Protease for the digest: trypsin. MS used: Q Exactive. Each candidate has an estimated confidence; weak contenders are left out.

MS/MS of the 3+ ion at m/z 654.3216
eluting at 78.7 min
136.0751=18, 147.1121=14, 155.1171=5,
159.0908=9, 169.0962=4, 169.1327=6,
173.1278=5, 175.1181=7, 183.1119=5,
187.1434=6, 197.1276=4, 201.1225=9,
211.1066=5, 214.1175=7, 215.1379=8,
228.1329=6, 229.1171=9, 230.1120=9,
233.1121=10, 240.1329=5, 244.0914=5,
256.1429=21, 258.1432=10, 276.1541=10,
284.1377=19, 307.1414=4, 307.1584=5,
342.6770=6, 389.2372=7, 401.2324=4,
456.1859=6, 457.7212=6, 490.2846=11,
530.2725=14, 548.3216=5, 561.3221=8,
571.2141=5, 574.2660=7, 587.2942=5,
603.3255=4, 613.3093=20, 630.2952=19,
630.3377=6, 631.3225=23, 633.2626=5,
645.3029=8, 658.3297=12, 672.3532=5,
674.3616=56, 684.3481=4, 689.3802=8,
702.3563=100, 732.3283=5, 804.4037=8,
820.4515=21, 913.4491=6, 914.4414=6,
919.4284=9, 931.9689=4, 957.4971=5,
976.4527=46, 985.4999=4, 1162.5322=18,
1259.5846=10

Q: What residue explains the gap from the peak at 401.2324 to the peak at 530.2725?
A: The peaks are 129.0401 apart, matching glutamate (E) with residue mass 129.0426.

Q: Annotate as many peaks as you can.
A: [(147.1121, "y(1)"), (159.0908, "imm W"), (169.0962, "int(AP)"), (187.1434, "int(TI-CO)"), (197.1276, "int(TI-H2O)"), (215.1379, "int(TI)"), (244.0914, "int(DQ)"), (256.1429, "int(PW-CO)"), (258.1432, "y(2)-H2O"), (276.1541, "y(2)"), (284.1377, "int(PW)"), (307.1584, "b(5)-H2O²⁺"), (342.6770, "b(6)-H2O²⁺"), (389.2372, "y(3)"), (401.2324, "b(3)"), (456.1859, "int(PWGD)"), (490.2846, "y(4)"), (530.2725, "b(4)"), (561.3221, "y(5)"), (571.2141, "int(PWGDD)"), (603.3255, "a(5)"), (613.3093, "b(5)-H2O"), (630.2952, "y(11)²⁺"), (631.3225, "b(5)"), (672.3532, "y(6)-NH3"), (674.3616, "a(6)"), (684.3481, "b(6)-H2O"), (689.3802, "y(6)"), (702.3563, "b(6)"), (804.4037, "y(7)"), (919.4284, "y(8)"), (976.4527, "y(9)"), (1162.5322, "y(10)"), (1259.5846, "y(11)")]

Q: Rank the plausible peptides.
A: RMIETAPWGDDQATIEK
Assignment confidence: very high
Could also be: n/a

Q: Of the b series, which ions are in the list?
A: b3, b4, b5 and b6.

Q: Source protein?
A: Desmoplakin (DSP, A0A671Y523), residues 197 to 213.